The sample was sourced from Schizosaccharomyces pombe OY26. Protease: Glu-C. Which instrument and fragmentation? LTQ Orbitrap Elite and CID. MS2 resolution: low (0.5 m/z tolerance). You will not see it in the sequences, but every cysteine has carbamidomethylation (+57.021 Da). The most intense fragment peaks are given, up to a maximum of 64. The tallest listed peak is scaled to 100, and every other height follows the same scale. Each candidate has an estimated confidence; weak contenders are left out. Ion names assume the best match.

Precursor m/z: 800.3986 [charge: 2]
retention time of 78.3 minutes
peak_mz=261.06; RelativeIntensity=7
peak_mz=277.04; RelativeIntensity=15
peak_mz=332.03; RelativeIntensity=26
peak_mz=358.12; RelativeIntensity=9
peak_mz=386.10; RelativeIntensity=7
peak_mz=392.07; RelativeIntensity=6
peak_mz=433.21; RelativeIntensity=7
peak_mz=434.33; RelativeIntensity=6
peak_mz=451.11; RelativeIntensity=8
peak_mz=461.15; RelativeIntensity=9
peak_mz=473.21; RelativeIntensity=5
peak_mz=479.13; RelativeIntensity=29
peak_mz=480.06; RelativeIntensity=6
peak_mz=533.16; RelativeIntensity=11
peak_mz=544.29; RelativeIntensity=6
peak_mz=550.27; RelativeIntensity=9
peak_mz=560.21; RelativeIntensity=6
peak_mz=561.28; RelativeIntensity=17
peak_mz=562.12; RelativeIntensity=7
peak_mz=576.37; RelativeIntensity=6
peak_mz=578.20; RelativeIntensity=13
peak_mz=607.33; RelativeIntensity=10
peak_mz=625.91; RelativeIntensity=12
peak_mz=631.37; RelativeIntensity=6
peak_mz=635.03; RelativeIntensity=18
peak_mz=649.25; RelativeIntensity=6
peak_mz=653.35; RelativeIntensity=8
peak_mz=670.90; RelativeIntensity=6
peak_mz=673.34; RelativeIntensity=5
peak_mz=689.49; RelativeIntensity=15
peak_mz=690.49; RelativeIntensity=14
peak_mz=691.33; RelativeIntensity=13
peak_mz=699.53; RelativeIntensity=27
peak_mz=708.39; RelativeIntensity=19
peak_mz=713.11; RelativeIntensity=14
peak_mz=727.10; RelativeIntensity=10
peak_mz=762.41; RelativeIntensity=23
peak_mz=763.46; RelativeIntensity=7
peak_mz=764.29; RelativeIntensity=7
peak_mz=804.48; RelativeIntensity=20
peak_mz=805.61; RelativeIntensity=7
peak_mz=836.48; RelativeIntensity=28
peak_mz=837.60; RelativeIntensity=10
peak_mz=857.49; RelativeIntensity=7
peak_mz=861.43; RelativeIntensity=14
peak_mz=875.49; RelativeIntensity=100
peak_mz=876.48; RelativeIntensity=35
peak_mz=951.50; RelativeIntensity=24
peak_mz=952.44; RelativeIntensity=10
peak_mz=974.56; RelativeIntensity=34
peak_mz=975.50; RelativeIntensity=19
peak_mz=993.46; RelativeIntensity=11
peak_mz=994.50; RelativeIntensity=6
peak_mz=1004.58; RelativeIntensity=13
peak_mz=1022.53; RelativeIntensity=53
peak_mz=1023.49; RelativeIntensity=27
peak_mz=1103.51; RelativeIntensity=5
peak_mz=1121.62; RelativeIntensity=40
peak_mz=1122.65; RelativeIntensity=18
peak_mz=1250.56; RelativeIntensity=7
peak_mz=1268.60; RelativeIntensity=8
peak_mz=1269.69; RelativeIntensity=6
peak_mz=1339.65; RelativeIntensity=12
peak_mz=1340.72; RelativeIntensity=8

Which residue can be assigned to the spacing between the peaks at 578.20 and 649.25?
The spacing of 71.05 matches alanine (A), whose residue mass is 71.04.

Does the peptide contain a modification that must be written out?
No reportable modification.

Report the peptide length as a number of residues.
Peptide length = 14 residues.

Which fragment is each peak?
{"y9": 1022.53, "y10": 1121.62, "b4 or y4": 479.13, "y7": 836.48, "y12++": 699.53, "y9 isotope": 1023.49, "b3 or y3": 332.03, "y8": 951.50, "y6": 708.39, "y10 isotope": 1122.65, "y11++ or b11++": 635.03, "y10++ or b10++": 561.28, "b5": 578.20, "y9-H2O": 1004.58, "b12": 1339.65, "y11-H2O++ or b11-H2O++": 625.91, "b9": 993.46, "b13++": 727.10, "y8 isotope": 952.44, "y5": 607.33, "y7 isotope": 837.60, "b4-H2O": 461.15, "a5": 550.27, "b11 or y11": 1268.60, "a4": 451.11, "b12 isotope": 1340.72, "b11-H2O": 1250.56, "b7": 764.29, "y2": 261.06, "b6": 649.25, "b9 isotope": 994.50, "b5-H2O": 560.21, "b6-H2O": 631.37}

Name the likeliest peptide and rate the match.
SDEFVADKTKFALE
Confidence: almost certain, 99%

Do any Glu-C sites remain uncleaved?
Uncut after E3; total 1.

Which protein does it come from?
Triosephosphate isomerase (tpi1, P07669), residues 105 to 118.

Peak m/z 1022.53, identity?
It is y9 at m/z 1022.53: the last 9 residues (ADKTKFALE), charge 1+.